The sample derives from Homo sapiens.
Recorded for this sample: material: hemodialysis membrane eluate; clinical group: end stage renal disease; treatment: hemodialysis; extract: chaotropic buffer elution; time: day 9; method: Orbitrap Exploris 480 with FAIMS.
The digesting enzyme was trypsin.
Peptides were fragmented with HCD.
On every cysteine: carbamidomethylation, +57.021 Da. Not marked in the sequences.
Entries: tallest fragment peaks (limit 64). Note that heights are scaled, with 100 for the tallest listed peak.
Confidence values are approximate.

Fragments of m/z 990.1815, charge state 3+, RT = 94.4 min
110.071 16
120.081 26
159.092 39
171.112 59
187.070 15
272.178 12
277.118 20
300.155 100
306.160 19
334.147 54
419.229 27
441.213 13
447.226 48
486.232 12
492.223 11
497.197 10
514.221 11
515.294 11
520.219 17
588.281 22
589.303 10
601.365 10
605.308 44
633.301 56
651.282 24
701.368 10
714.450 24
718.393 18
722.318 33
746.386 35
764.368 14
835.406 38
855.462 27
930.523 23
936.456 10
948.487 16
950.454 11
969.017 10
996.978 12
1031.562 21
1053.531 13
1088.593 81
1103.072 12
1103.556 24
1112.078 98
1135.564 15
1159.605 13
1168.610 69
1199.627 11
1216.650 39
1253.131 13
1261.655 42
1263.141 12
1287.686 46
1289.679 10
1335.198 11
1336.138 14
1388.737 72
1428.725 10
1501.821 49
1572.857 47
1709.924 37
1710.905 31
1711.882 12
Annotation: 601.365 is y5, 714.450 is y6 +L, 930.523 is y8 +SE, 1088.593 is y10 +GT, 1216.650 is y11 +Q, 1287.686 is y12 +A, 1388.737 is y13 +T, 1501.821 is y14 +L, 1572.857 is y15 +A, 1709.924 is y16 +H, 855.462 is y16^2+, 969.017 is y18^2+ +NI, 1112.078 is y21^2+ +GND, 1168.610 is y22^2+ +L, 1261.655 is y23^2+ +W, 171.112 is b2 +LG, 300.155 is b3 +E, 447.226 is b4 +F, 633.301 is b5 +W, 746.386 is b6 +L, 1199.627 is y11-NH3, 1103.072 is y21-H2O^2+, 1103.556 is y21-NH3^2+, 1159.605 is y22-H2O^2+, 1253.131 is y23-NH3^2+, 419.229 is a4, 605.308 is a5, 718.393 is a6, 187.070 is int GE, 277.118 is int EF, 520.219 is int GEFW, 110.071 is imm. H, 120.081 is imm. F, 159.092 is imm. W
Sequences that fit:
  LGEFWLGNDNIHALTAQGTSELRVDLV (prob. 0.99)
Elemental formula: C132H206N36O42
Theoretical neutral mass: 2967.5090 Da
Error: +4.6 ppm
Backbone bonds with an ion: 16 of 26
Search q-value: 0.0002
Protein: Ficolin-2 (FCN2, Q15485)
Organism: Homo sapiens